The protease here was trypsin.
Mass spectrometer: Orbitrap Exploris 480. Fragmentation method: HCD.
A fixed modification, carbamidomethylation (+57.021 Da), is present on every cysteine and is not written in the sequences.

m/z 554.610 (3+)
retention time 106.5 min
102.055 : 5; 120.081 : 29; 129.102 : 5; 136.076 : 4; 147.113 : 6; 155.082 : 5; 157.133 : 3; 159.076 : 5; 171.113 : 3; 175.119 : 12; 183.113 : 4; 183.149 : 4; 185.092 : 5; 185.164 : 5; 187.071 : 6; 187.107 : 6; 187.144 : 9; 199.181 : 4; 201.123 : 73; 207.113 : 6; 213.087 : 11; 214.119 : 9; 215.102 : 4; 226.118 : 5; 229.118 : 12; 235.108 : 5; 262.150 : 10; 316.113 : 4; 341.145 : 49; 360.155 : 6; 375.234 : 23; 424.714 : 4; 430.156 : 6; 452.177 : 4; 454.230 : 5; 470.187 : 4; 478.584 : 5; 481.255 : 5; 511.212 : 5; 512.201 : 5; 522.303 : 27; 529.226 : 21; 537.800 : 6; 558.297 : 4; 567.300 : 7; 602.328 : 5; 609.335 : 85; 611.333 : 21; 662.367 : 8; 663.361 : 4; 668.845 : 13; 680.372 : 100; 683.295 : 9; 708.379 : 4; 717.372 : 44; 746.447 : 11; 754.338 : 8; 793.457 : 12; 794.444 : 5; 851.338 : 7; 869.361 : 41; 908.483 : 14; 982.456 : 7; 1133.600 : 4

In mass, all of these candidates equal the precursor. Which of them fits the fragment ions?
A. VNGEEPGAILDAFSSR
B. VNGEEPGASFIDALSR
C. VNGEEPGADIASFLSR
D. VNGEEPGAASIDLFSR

Best fit: C
Ion types: b and y; matched: 9 for A, 10 for B, 16 for C and 10 for D.

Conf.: 0.99
Marked peaks:
mz,ion
680.372,y6
609.335,y5
201.123,internal LS
341.145,internal PGAD
869.361,b9
120.081,imm F
522.303,y4
375.234,y3
529.226,b5
908.483,y8
793.457,y7
229.118,internal DI
175.119,y1
262.150,y2
683.295,b7
214.119,b2
754.338,b8
662.367,y6-H2O
982.456,b10
567.300,y11++
187.071,internal GE
207.113,internal SF-CO
430.156,internal NGEE
159.076,internal AS
454.230,internal PGADI
226.118,internal PGA
155.082,internal PG
511.212,b5-H2O
481.255,y9-H2O++
102.055,imm E
235.108,internal SF
512.201,b5-NH3
183.113,internal LS-H2O
316.113,internal GEE
558.297,y11-H2O++
1133.600,y11